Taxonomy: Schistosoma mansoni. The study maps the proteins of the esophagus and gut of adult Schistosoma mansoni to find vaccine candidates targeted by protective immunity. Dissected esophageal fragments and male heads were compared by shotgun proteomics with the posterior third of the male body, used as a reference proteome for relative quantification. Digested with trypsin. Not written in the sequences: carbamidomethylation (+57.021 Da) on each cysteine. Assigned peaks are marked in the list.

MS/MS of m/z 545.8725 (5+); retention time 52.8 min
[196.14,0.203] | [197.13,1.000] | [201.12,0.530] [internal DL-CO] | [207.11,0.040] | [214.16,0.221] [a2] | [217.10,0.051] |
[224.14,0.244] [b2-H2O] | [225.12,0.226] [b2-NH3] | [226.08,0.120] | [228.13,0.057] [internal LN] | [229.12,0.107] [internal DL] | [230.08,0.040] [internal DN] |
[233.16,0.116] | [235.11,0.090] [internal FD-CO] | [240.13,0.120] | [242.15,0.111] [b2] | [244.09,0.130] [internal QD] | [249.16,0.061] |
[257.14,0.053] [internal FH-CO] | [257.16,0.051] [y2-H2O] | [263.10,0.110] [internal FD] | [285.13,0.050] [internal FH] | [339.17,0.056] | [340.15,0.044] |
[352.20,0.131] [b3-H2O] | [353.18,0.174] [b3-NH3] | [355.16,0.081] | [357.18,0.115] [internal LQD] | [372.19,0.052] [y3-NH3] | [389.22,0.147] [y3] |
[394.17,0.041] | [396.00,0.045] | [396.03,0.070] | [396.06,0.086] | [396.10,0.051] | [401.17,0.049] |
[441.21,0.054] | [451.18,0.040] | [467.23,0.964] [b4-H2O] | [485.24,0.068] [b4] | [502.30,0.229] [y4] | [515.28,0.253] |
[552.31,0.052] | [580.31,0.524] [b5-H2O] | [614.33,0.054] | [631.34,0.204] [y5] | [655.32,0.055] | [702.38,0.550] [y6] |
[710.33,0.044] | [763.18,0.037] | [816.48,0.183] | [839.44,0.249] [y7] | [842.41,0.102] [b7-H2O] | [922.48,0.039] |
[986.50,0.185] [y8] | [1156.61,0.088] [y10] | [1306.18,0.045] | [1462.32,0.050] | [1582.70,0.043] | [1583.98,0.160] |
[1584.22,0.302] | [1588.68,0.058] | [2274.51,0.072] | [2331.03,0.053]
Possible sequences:
1. QLQDLFDNDKNTHGLFHAELNQK [highly likely]
Modifications: none
Theoretical neutral mass: 2724.3256 Da
Precursor error: +0.2 ppm
Share of listed intensity explained: 60%
Cleavages seen: 9 of 22
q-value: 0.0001
Precursor neutral mass: 2724.326 Da
Order not shown by the fragments: Q1-L2, Q3-D4, L5-H13, G14-L15, N21-K23